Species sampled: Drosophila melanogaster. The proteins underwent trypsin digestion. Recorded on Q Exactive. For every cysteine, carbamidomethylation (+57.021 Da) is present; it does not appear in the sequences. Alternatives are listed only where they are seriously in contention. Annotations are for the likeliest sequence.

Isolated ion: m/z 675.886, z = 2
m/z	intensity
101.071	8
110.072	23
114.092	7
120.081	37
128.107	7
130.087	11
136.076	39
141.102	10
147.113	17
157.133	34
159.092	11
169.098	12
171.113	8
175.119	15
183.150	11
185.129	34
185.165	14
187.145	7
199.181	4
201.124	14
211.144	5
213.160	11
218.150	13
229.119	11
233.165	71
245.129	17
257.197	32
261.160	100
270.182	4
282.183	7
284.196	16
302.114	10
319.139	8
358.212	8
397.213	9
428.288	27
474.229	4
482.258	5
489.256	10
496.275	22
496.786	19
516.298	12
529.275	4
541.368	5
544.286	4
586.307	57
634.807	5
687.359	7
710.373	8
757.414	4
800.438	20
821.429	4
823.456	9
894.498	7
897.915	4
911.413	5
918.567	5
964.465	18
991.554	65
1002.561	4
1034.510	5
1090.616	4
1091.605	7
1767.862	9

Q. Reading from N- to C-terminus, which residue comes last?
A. Lysine, symbol K.

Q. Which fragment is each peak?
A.
120.081	imm F
130.087	y1-NH3
136.076	imm Y
147.113	y1
233.165	a2
261.160	b2
282.183	internal-PAI
482.258	y4
496.275	y9++
710.373	y6
823.456	y7
894.498	y8
991.554	y9
1090.616	y10

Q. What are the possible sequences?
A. IFVPAIDLYATK
P(correct): 95%
Could also be: n/a

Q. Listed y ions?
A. y1, y4, y6, y7, y8, y9 and y10.

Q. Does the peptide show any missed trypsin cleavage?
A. There are none.

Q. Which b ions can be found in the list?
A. b2.